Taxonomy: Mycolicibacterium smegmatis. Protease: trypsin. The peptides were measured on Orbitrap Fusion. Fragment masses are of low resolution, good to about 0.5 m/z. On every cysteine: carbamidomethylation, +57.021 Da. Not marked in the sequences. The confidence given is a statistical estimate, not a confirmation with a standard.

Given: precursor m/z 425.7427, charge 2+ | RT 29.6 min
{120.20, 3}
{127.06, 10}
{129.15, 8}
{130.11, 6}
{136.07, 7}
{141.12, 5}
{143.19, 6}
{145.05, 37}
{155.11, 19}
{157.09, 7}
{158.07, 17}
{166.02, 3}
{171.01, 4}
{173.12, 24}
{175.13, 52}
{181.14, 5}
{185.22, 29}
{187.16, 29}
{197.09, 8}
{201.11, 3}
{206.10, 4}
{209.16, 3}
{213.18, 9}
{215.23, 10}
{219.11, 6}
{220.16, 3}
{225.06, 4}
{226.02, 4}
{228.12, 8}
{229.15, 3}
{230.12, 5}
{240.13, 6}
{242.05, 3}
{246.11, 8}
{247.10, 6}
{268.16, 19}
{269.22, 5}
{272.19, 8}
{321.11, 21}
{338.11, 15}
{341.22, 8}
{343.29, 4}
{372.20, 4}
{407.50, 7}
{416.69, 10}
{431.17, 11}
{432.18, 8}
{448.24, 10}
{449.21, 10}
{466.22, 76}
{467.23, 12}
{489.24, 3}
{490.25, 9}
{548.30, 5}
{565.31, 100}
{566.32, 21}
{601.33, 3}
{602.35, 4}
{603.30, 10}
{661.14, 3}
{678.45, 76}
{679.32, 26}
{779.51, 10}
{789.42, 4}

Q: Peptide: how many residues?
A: Peptide length = 7 residues.

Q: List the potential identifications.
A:
- ATLVQYR [99%]

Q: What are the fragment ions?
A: y4 (565.31), y5 (678.45), y3 (466.22), y1 (175.13), a2 (145.05), y5 iso1 (679.32), b2 (173.12), y2-NH3 (321.11), y4 iso1 (566.32), b3-H2O (268.16), b2-H2O (155.11), y1-NH3 (158.07), y2 (338.11), y3 iso1 (467.23), precursor-H2O++ (416.69), y3-NH3 (449.21), y3-H2O (448.24), y6 (779.51), y1-H2O (157.09), immonium Y (136.07), y4-NH3 (548.30)